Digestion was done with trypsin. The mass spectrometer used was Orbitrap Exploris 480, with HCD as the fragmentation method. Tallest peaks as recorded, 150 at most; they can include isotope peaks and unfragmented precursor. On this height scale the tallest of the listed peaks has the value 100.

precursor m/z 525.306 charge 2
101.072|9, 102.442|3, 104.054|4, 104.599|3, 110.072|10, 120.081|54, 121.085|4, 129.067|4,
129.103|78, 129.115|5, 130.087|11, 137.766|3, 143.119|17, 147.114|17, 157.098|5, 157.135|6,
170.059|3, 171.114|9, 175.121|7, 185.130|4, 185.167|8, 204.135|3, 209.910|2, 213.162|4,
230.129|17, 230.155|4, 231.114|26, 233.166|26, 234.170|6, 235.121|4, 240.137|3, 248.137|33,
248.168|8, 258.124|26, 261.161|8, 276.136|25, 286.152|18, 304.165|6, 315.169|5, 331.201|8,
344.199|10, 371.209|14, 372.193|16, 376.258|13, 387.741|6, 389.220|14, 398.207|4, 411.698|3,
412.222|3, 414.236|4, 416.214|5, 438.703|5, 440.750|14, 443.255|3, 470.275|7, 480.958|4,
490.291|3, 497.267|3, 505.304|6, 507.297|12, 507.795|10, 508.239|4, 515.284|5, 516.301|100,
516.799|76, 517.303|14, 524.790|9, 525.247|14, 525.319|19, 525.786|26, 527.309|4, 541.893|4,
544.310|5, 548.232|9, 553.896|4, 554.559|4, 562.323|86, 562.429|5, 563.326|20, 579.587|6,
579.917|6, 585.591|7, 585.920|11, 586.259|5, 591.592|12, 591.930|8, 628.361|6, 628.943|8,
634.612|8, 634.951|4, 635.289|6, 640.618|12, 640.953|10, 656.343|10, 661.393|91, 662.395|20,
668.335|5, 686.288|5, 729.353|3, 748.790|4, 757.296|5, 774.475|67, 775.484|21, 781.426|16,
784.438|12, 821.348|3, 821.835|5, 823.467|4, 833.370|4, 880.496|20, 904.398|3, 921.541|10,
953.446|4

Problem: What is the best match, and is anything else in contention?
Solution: QFIVGEKTK
Reliability: almost certain

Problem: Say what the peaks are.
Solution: 516.30 -> parent-H2O++; 661.39 -> y6; 562.32 -> y5; 129.10 -> y1-H2O; 516.80 -> parent-H2O++ M+1; 774.48 -> y7; 120.08 -> F immonium; 248.14 -> a2; 258.12 -> b2-H2O; 233.17 -> int. FI-CO; 276.14 -> b2; 775.48 -> y7 M+1; 563.33 -> y5 M+1; 662.40 -> y6 M+1; 147.11 -> y1; 372.19 -> b3-NH3; 517.30 -> parent-H2O++ M+2; 389.22 -> b3; 371.21 -> b3-H2O; 376.26 -> y3; 784.44 -> b7-H2O; 130.09 -> y1-NH3; 921.54 -> y8; 656.34 -> b6-H2O; 101.07 -> a1; 185.17 -> int. IV-CO; 331.20 -> y6++; 261.16 -> int. FI; 470.28 -> b4-H2O; 505.30 -> y4; 387.74 -> y7++; 234.17 -> int. FI-CO M+1; 544.31 -> y5-H2O; 315.17 -> int. GEK; 416.21 -> int. GEKT; 157.10 -> int. VG; 414.24 -> int. VGEK; 213.16 -> int. IV; 121.09 -> F immonium M+1; 230.16 -> y2-H2O

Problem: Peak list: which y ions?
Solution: y1, y3, y4, y5, y6, y7 and y8.

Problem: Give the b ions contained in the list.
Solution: b2 and b3.

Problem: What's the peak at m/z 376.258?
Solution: The ion y3 gives the peak at m/z 376.258; it corresponds to the last 3 residues (KTK), charge 1+.